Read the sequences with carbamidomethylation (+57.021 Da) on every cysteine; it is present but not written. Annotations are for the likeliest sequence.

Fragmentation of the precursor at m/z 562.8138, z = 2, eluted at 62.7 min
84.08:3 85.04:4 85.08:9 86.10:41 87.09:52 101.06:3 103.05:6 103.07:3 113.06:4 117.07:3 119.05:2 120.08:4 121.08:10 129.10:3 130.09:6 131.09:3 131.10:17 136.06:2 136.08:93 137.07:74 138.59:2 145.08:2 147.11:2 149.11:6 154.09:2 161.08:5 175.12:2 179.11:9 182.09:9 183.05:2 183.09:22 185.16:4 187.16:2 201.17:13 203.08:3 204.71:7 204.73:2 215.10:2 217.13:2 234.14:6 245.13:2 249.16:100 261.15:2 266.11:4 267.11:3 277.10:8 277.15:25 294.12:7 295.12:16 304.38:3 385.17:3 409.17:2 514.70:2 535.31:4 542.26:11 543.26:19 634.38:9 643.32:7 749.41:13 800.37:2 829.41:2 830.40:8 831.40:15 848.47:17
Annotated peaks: 147.11 y1; 234.14 y2; 535.31 y5; 634.38 y6; 749.41 y7; 848.47 y8; 277.15 b2; 129.10 y1-H2O; 130.09 y1-NH3; 249.16 a2; 215.10 VD internal; 84.08 imm. K-NH3; 86.10 imm. L/I; 136.08 imm. Y
Peptide matches:
#1 YIVDVSTISK 99%
Matched intensity: 45%
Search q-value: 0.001
Measured neutral mass: 1123.613 Da

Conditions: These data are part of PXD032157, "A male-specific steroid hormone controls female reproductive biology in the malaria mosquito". Organism(s): Anopheles gambiae str. PEST. Conditions of this sample: material: female atrium (lower reproductive tract); treatment: mated to unlabelled male; time: 24 hours post-mating; extract: pellet (insoluble fraction). Digest: trypsin. Measured on Q Exactive HF (HCD).